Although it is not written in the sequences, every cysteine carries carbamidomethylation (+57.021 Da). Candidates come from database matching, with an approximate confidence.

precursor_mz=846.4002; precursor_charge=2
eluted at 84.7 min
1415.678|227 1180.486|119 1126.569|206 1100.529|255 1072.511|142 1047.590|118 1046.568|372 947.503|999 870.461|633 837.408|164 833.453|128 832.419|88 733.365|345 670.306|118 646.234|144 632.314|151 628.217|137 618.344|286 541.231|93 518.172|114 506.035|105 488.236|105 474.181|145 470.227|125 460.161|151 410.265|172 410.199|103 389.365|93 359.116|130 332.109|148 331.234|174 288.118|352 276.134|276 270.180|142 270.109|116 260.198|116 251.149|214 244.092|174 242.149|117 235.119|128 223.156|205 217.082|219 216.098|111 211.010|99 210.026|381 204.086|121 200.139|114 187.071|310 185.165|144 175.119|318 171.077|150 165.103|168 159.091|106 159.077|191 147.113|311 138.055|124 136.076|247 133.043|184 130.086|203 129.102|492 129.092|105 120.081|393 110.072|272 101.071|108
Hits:
1) DATDDQVTIDSAEAIK	99%
Formula: C69H114N18O31; Calculated mass: 1690.7897 Da; Mass error: -2.3 ppm; Share of listed intensity explained: 39%; Cleavages seen: 10 of 15; Neutral mass: 1690.786 Da
Fragment matches:
1415.678|227(none) 1180.486|119(none) 1126.569|206(none) 1100.529|255(none) 1072.511|142(none) 1047.590|118(none) 1046.568|372(y10) 947.503|999(y9) 870.461|633(none) 837.408|164(none) 833.453|128(none) 832.419|88(none) 733.365|345(y7) 670.306|118(none) 646.234|144(b6) 632.314|151(none) 628.217|137(b6-18) 618.344|286(y6) 541.231|93(none) 518.172|114(b5) 506.035|105(none) 488.236|105(none) 474.181|145(none) 470.227|125(none) 460.161|151(none) 410.265|172(none) 410.199|103(none) 389.365|93(none) 359.116|130(DDQ internal) 332.109|148(TDD internal) 331.234|174(y3) 288.118|352(b3) 276.134|276(none) 270.180|142(none) 270.109|116(b3-18) 260.198|116(y2) 251.149|214(none) 244.092|174(none) 242.149|117(none) 235.119|128(none) 223.156|205(none) 217.082|219(none) 216.098|111(none) 211.010|99(none) 210.026|381(none) 204.086|121(none) 200.139|114(none) 187.071|310(b2) 185.165|144(none) 175.119|318(none) 171.077|150(none) 165.103|168(none) 159.091|106(none) 159.077|191(a2) 147.113|311(y1) 138.055|124(none) 136.076|247(none) 133.043|184(none) 130.086|203(y1-17) 129.102|492(y1-18) 129.092|105(none) 120.081|393(none) 110.072|272(none) 101.071|108(imm. Q)

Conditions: The sample was prepared from Dreissena rostriformis bugensis. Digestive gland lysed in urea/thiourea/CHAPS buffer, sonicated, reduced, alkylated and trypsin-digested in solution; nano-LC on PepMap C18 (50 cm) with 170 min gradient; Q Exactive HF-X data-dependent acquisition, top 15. Enzyme used for proteolysis: trypsin. The instrument was Q Exactive HF-X.